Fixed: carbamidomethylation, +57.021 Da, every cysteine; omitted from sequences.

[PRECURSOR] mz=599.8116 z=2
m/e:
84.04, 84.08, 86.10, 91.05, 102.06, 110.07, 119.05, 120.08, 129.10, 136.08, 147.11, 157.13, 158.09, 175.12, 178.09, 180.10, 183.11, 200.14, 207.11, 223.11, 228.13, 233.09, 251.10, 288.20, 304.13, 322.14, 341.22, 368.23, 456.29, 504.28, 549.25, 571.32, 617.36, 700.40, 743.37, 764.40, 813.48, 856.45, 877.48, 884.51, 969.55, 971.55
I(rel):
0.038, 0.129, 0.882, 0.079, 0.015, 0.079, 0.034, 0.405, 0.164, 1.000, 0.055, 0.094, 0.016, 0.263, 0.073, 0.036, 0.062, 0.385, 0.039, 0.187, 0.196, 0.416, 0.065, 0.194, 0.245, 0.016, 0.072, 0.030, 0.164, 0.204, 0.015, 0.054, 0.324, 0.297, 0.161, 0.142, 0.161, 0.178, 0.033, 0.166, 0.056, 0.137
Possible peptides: {"YSALM[Oxidation]LSELR": "99%"}
Modifications: oxidation on M5
Chemical formula: C52H87N13O17S
Precursor mass error: +1.9 ppm
Bonds covered: 7 of 9
Order not shown by the fragments: Y1-S2, S7-E8
Peak annotations: 175.12: y(1); 288.20: y(2); 504.28: y(4); 617.36: y(5); 764.40: y(6); 877.48: y(7); 251.10: b(2); 322.14: b(3); 158.09: y(1)-17; 700.40: y(6)-64; 813.48: y(7)-64; 971.55: y(9)-64; 233.09: b(2)-18; 304.13: b(3)-18; 223.11: a(2); 84.04: Imm-E-18; 86.10: Imm-L/I; 102.06: Imm-E; 136.08: Imm-Y
Probably mixed in: NLIIGDDAPLR (2+), giving 228.13: b(2); 341.22: b(3); 456.29: y(4); 571.32: y(5); 743.37: y(7); 856.45: y(8)

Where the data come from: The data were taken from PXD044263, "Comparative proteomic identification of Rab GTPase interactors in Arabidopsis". Sample from Arabidopsis thaliana. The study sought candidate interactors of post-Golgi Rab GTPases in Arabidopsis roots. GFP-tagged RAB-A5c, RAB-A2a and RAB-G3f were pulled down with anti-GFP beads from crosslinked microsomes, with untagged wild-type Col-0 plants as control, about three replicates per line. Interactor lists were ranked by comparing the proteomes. Recorded for this sample: strain: Col-0; material: roots; treatment: naphthyl acetic acid; dose: 5 µM; time: 3 days after treatment (17 days growth); medium: 0.3x Murashige and Skoog, 1% sucrose, liquid; extract: anti-GFP co-immunoprecipitation of crosslinked microsomes. Digested with trypsin. The instrument was Q Exactive.